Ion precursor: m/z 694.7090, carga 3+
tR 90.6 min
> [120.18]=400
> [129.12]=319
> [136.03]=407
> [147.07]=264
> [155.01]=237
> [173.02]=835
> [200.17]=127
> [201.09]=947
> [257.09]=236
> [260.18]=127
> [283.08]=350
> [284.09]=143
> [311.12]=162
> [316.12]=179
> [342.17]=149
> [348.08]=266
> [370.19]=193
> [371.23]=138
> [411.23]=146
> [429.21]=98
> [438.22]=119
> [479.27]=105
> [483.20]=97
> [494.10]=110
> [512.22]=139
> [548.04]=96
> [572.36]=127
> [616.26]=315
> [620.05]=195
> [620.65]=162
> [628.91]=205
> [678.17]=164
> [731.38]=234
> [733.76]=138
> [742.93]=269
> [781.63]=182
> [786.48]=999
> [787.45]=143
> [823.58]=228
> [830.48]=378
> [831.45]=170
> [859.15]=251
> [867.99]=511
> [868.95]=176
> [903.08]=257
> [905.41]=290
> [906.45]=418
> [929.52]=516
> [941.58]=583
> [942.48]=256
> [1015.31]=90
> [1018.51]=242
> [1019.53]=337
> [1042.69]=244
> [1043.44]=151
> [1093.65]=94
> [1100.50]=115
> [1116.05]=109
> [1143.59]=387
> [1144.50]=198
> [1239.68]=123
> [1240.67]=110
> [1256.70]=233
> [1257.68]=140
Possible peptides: unassigned
Measured neutral mass: 2081.105 Da

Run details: Proteins were cut into peptides with trypsin. Which instrument and fragmentation? Orbitrap Fusion and HCD. Expect fragment mass errors of up to 0.5 m/z.